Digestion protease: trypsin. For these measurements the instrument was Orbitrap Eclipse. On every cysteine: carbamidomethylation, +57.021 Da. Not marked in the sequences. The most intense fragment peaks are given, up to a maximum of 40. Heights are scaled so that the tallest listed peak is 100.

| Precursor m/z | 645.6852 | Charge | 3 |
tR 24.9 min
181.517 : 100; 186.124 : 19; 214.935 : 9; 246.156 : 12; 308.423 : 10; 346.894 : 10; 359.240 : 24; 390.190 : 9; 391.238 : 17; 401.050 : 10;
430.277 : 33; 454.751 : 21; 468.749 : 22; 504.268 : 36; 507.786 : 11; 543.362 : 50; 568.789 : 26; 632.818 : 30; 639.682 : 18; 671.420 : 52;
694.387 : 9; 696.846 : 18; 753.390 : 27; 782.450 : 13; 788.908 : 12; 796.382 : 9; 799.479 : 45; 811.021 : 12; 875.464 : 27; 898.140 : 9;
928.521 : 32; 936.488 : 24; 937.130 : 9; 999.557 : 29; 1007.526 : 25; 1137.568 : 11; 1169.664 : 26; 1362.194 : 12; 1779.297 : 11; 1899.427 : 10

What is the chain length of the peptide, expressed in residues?
The peptide is 19 residues long.

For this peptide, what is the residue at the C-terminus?
Arginine (R)

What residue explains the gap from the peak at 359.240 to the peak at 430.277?
For a gap of 71.037, the match is alanine (A), with residue mass 71.037.

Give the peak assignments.
186.124 (b2) | 246.156 (y2) | 359.240 (y3) | 430.277 (y4) | 468.749 (b10²⁺) | 504.268 (b11²⁺) | 543.362 (y5) | 568.789 (b12²⁺) | 632.818 (b13²⁺) | 639.682 (precursor-H2O³⁺) | 671.420 (y6) | 696.846 (b14²⁺) | 753.390 (b15²⁺) | 782.450 (y7-NH3) | 788.908 (b16²⁺) | 799.479 (y7) | 875.464 (y17²⁺) | 928.521 (y8) | 936.488 (b10) | 999.557 (y9) | 1007.526 (b11) | 1169.664 (y11)

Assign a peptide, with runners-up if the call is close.
GKAAEHTAGLAEQQLALAR 99%

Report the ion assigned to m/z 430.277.
At m/z 430.277: y4, corresponding to the last 4 residues (ALAR), charge 1+.

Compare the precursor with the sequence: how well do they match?
Using the theoretical m/z of 645.6851, one obtains an error of +0.2 ppm.

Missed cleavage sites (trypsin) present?
1; cleavage was missed after K2.

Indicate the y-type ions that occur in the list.
y2, y3, y4, y5, y6, y7, y8, y9, y11 and y17.